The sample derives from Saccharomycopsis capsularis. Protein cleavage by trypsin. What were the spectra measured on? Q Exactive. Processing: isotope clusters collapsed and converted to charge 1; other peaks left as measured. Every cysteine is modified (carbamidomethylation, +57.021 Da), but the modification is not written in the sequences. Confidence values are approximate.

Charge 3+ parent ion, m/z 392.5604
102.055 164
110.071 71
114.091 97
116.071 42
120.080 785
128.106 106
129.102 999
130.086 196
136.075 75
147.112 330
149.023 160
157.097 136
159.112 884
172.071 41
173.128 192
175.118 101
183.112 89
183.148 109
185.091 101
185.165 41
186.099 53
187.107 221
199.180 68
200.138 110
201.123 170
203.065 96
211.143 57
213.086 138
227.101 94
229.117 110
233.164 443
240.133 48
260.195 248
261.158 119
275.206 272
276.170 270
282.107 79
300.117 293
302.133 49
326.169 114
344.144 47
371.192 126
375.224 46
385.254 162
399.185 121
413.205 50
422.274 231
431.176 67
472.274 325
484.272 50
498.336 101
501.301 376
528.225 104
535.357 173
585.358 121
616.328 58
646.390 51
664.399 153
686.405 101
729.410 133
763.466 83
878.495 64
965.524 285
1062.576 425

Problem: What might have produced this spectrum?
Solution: LPSDVEIFKK
Assignment confidence: 99%

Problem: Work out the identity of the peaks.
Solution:
- 102.055: imm(E)
- 120.080: imm(F)
- 129.102: y1-H2O
- 130.086: y1-NH3
- 147.112: y1
- 183.148: a2
- 211.143: b2
- 275.206: y2
- 282.107: int. PSD-H2O
- 300.117: int. PSD
- 302.133: int. SDV
- 344.144: int. DVE
- 399.185: int. PSDV
- 413.205: b4
- 422.274: y3
- 431.176: int. SDVE
- 528.225: int. PSDVE
- 535.357: y4
- 646.390: y5-H2O
- 664.399: y5
- 763.466: y6
- 878.495: y7
- 965.524: y8
- 1062.576: y9

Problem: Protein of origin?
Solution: Translation initiation factor eIF5 (DASC09_029790, A0AAV5QMI5, Saccharomycopsis crataegensis), residues 252 to 261.

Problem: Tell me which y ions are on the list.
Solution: y1, y2, y3, y4, y5, y6, y7, y8 and y9.

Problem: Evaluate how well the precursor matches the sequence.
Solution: Using the theoretical m/z of 392.5605, one obtains an error of -0.3 ppm.

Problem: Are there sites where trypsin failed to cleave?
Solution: 1, namely after K9.